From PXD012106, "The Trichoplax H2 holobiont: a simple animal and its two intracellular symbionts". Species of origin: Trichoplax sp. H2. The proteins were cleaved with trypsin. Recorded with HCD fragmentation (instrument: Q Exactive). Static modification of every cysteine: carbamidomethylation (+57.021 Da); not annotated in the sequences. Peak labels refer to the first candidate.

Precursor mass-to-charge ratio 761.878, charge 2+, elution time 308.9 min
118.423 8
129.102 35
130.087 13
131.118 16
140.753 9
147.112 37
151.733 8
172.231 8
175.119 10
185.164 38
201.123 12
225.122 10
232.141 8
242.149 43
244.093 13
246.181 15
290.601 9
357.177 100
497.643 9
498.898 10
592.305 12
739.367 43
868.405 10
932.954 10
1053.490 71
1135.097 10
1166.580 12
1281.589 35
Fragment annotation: 357.177 = b3 | 1053.490 = y10 | 739.367 = y7 | 242.149 = b2 | 1281.589 = y12 | 244.093 = int QD | 592.305 = y6 | 1166.580 = y11 | 225.122 = b2-NH3 | 868.405 = y8 | 175.119 = y1 | 232.141 = y2
Best hit: LQDIGQEFGTTTGR
How sure: 99%
Modified residues: none | Calculated monoisotopic mass: 1521.7423 Da | Intensity explained: 60% | Bond coverage: 8 of 13 | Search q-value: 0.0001 | Observed mass: 1521.741 Da | Residues the ladder does not order: L1-Q2, G5-Q6, G9-T12